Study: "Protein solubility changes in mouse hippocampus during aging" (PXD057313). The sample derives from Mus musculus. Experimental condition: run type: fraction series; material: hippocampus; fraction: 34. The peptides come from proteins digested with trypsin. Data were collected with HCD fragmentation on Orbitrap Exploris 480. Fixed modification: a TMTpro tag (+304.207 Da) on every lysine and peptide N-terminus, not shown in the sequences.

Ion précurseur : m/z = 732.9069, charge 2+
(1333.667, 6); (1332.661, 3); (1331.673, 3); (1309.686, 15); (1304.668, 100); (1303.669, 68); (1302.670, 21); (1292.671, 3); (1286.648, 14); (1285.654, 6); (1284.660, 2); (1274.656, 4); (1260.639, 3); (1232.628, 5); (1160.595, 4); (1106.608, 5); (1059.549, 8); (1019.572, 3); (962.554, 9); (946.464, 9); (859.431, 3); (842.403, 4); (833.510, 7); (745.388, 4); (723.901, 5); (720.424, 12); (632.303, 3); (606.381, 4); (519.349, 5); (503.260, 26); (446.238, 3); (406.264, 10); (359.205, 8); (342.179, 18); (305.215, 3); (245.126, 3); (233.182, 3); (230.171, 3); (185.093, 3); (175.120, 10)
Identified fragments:
m/z 175.12: y1 +R
m/z 359.21: y3 +PS
m/z 446.24: y4 +S
m/z 503.26: y5 +G
m/z 632.30: y6 +E
m/z 745.39: y7 +L
m/z 859.43: y8 +N
m/z 946.46: y9 +S
m/z 1059.55: y10 +I
m/z 406.26: b1 +T
m/z 519.35: b2 +I
m/z 606.38: b3 +S
m/z 720.42: b4 +N
m/z 833.51: b5 +L
m/z 962.55: b6 +E
m/z 1019.57: b7 +G
m/z 1106.61: b8 +S
m/z 245.13: y2-17
m/z 342.18: y3-17
m/z 842.40: y8-17
m/z 723.90: precursor-18(2+)
m/z 305.22: intact tag
First choice: TISNLEGSPSR
ID confidence: confident, 99%
PTMs: only the fixed ones; Calculated mass: 1463.7905 Da; Error: +6.0 ppm; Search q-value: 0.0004; Protein: ERC protein 2 (Erc2, Q6PH08); Organism: Mus musculus; Neutral mass: 1463.799 Da